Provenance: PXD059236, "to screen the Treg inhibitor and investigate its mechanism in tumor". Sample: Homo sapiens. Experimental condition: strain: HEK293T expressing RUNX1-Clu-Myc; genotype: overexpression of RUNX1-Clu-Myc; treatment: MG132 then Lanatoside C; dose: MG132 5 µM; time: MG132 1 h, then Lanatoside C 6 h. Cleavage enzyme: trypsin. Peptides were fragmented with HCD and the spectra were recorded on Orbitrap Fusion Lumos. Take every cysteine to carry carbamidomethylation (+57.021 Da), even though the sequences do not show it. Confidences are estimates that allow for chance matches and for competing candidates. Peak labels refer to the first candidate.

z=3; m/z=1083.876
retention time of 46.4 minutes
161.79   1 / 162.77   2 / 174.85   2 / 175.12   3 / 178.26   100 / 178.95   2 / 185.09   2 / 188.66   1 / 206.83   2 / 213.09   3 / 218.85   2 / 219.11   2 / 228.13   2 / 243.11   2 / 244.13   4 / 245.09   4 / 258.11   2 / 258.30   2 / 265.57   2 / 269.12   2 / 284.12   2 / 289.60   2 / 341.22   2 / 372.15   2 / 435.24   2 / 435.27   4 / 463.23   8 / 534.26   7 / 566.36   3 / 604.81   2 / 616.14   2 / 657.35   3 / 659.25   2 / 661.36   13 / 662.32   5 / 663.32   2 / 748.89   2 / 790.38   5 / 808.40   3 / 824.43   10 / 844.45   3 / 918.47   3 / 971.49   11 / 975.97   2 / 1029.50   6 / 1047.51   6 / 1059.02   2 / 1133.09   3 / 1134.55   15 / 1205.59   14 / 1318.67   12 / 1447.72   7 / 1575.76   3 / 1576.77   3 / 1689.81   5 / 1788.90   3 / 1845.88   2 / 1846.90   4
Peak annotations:
175.12 → y1 +R
435.27 → y3 +LF
661.36 → y5 +PE
824.43 → y6 +Y
971.49 → y7 +F
1134.55 → y8 +Y
1205.59 → y9 +A
1318.67 → y10 +L
1447.72 → y11 +E
1575.76 → y12 +Q
1689.81 → y13 +N
1788.90 → y14 +V
213.09 → b2 +(+26)-EG
463.23 → b4 +IH
534.26 → b5 +A
662.32 → b6 +Q
790.38 → b7 +Q
918.47 → b8 +K
1047.51 → b9 +E
1029.50 → b9-H2O
185.09 → a2
435.24 → a4
243.11 → int(NQ)
245.09 → int(PM(ox))
258.11 → int(QE)
372.15 → int(NQE)
1576.77 → y12 isotope
Candidates: {"(+26)-EGIHAQQKEPM(ox)IGVNQELAYFYPELFR": 0.85}
Explained intensity: 49%
Bond coverage: 19 of 26
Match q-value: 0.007
Protein match: Alpha-S1-casein (CSN1S1, P02662)
Taxon: Bos taurus
Neutral mass: 3248.606 Da